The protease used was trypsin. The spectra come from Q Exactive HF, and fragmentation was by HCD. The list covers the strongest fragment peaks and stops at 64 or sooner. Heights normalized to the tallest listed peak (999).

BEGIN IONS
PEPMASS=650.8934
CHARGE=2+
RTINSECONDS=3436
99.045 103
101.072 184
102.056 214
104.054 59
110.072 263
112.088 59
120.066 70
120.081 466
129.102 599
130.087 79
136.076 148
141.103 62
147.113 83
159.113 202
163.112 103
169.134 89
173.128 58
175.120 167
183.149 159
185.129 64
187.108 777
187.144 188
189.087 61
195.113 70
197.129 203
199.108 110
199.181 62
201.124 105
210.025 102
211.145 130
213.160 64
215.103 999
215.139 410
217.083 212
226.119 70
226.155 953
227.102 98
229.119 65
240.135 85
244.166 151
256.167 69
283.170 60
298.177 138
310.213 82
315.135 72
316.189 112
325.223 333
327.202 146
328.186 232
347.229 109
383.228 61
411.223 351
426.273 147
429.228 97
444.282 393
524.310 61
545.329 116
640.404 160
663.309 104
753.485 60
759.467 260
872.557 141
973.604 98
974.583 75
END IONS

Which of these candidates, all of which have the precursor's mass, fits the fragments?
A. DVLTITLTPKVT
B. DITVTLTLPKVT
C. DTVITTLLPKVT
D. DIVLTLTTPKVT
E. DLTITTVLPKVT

A, which is DVLTITLTPKVT. Matches among the b and y ions: 10 for A, 6 for B, 6 for C, 8 for D and 4 for E.

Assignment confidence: almost certain
Fragment annotation: {"102.06": "y1-18", "120.07": "y1", "187.11": "a2", "201.12": "y2-18", "215.10": "b2", "298.18": "TIT-18 internal", "316.19": "TIT internal", "325.22": "PKV internal", "327.20": "TPK internal", "328.19": "b3", "347.23": "y3", "411.22": "b4-18", "426.27": "y4-18", "429.23": "b4", "444.28": "y4", "524.31": "b5-18", "545.33": "y5", "640.40": "y6-18", "759.47": "y7", "872.56": "y8", "973.60": "y9"}